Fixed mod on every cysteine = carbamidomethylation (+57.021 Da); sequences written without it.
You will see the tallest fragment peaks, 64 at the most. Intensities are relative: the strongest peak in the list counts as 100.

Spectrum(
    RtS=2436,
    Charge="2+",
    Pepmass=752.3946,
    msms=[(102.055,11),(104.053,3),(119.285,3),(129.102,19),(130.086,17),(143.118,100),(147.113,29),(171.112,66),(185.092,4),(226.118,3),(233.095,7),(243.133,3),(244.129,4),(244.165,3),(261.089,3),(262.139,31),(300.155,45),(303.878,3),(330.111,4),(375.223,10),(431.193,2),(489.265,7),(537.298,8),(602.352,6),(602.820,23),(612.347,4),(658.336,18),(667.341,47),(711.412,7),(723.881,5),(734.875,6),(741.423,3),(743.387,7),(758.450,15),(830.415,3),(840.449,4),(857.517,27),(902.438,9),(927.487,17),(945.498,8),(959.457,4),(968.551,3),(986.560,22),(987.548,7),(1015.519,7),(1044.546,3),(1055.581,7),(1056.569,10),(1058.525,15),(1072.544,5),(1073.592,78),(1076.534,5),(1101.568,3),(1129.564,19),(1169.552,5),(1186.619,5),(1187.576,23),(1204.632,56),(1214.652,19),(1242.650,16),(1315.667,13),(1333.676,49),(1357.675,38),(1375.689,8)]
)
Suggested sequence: GIEMSEVRLNLDK, confident
Calculated mass: 1502.7763 Da | Mass error: -1.1 ppm | Bonds covered: 12 of 12 | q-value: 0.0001 | Species: Homo sapiens
Ion assignments: 143.12 a_2, 1073.59 y_9, 171.11 b_2, 1204.63 y_10, 1333.68 y_11, 667.34 y_11++, 300.16 b_3, 1357.68 b_12, 262.14 y_2, 147.11 y_1, 857.52 y_7, 602.82 y_10++, 986.56 y_8, 1214.65 a_11, 1129.56 b_10, 129.10 y_1-H2O, 658.34 y_11-H2O++, 130.09 y_1-NH3, 1242.65 b_11, 758.45 y_6, 1315.67 y_11-H2O, 102.06 Imm-E, 1056.57 y_9-NH3, 375.22 y_3, 902.44 b_8, 537.30 y_9++, 233.10 int. EM-CO, 1055.58 y_9-H2O, 743.39 p-H2O++, 489.27 y_4, 1015.52 b_9, 602.35 y_5, 1186.62 y_10-H2O, 723.88 y_12++, 244.13 y_2-H2O, 741.42 y_6-NH3, 968.55 y_8-H2O, 104.05 Imm-M, 261.09 int. EM, 243.13 int. IE, 1101.57 a_10, 431.19 b_4

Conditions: The sample was taken from Homo sapiens. The sample: material: right atrium biopsy; clinical group: mitral valve regurgitation; fraction: 2. The digesting enzyme was trypsin. Spectra were acquired by HCD fragmentation; the instrument was Q Exactive.